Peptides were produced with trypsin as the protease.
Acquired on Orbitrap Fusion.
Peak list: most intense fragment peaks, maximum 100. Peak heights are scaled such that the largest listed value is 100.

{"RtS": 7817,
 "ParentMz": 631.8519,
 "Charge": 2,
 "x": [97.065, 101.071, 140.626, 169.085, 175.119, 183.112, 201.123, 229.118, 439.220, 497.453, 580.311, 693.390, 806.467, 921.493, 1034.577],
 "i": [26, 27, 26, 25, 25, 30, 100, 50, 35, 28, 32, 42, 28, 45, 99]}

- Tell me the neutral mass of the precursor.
  In daltons, 1261.689, from (m/z − 1.00728) × 2.

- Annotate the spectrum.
  a2 = 201.123 | y8 = 1034.577 | b2 = 229.118 | y7 = 921.493 | y5 = 693.390 | b4-H2O = 439.220 | y4 = 580.311 | y6 = 806.467 | y1 = 175.119

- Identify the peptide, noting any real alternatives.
  EVLDILELYR
Estimated probability: 0.99

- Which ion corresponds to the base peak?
  m/z 201.123: a2, the first 2 residues (EV), charge 1+, minus CO.

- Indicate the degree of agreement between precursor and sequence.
  The calculated m/z is 631.8532, so the error is -2.0 ppm.

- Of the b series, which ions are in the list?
  b2.

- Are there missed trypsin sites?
  Zero.